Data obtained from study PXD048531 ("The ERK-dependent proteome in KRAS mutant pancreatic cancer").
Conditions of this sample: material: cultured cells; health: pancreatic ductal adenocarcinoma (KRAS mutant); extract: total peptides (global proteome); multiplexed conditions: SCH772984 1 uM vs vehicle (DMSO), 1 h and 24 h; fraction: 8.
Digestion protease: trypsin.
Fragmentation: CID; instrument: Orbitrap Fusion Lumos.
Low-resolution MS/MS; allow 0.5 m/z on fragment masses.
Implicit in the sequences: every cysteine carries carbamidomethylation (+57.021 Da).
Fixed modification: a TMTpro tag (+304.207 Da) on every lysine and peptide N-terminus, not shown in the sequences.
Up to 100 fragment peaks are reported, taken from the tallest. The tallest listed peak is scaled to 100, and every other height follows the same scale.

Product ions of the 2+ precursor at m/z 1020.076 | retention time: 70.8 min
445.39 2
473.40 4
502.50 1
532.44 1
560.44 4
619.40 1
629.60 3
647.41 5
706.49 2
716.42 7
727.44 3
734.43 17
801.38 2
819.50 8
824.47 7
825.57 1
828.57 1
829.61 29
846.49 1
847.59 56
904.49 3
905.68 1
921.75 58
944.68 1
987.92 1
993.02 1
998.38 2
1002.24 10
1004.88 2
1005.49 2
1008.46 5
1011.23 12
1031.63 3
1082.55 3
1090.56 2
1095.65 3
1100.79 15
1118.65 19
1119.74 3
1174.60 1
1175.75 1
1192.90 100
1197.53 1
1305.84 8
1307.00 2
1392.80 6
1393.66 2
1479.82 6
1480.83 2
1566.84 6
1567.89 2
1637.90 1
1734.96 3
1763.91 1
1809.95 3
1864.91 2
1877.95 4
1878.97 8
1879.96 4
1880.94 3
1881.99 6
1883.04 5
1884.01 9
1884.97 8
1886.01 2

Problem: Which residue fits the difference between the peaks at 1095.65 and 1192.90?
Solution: The match is proline (P): gap 97.25, residue mass 97.05.

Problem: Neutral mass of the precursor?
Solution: 2038.137 Da, from (m/z − 1.00728) × 2.

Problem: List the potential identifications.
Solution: PASSSLPSSPPPQLLTR, very strong

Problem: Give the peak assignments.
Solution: 445.39 -> a2+ | 473.40 -> b2+ | 560.44 -> b3+ | 647.41 -> b4+ | 706.49 -> a5+ | 716.42 -> b5-H2O+ | 727.44 -> y6+ | 734.43 -> b5+ | 819.50 -> a6+ or y16++ | 824.47 -> y7+ | 825.57 -> y7+ isotope | 829.61 -> b6-H2O+ | 847.59 -> b6+ | 904.49 -> y8-NH3+ | 905.68 -> y8-NH3+ isotope | 921.75 -> y8+ | 1011.23 -> precursor-H2O++ | 1031.63 -> b8+ | 1090.56 -> a9+ | 1095.65 -> y10+ | 1100.79 -> b9-H2O+ | 1118.65 -> b9+ | 1119.74 -> b9+ isotope | 1192.90 -> y11+ | 1305.84 -> y12+ | 1307.00 -> y12+ isotope | 1392.80 -> y13+ | 1393.66 -> y13+ isotope | 1479.82 -> y14+ | 1480.83 -> y14+ isotope | 1566.84 -> y15+ | 1567.89 -> y15+ isotope

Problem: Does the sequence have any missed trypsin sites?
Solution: No missed cleavages.

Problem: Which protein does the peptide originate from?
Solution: Nuclear pore complex protein Nup88 (NUP88, Q99567), residues 42 to 58.

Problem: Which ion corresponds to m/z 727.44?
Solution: The signal at m/z 727.44 corresponds to y6+, namely the last 6 residues (PQLLTR), charge 1+.